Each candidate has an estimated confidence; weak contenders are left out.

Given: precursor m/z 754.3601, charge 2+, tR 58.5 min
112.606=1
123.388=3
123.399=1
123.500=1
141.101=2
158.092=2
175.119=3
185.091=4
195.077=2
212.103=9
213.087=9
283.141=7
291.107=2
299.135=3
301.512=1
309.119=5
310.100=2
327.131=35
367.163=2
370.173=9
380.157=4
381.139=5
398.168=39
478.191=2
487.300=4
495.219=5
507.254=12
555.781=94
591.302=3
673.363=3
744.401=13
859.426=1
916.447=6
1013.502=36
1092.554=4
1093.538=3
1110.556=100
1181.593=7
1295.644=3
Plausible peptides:
1. DPNAPPGDAGEQAIR	99%
Chemical formula: C62H98N20O24
Calculated monoisotopic mass: 1506.7063 Da
Mass error: -0.4 ppm
Intensity explained: 97%
Backbone bonds with an ion: 10 of 14
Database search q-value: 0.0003
Protein: Vinculin (VCL, P12003)
Protein positions: 286-300
Species: Gallus gallus
Neutral mass: 1506.706 Da
Fragment ions:
158.092 y1-NH3
175.119 y1
185.091 a2
195.077 b2-H2O
212.103 internal-PN
213.087 b2
283.141 internal-PNA
299.135 a3
309.119 b3-H2O
310.100 b3-NH3
327.131 b3
367.163 internal-PPGD
370.173 a4
380.157 b4-H2O
381.139 b4-NH3
398.168 b4
478.191 b5-NH3
487.300 y4
495.219 b5
507.254 y10²⁺
555.781 y11²⁺
591.302 y12²⁺
673.363 y6
744.401 y7
859.426 y8
916.447 y9
1013.502 y10
1092.554 y11-H2O
1093.538 y11-NH3
1110.556 y11
1181.593 y12
1295.644 y13

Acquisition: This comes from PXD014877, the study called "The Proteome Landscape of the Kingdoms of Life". Experimental condition: organism: Gallus gallus; fraction: high-pH fraction 7. Protein digestion was performed with trypsin. Spectra were recorded on Q Exactive using HCD fragmentation.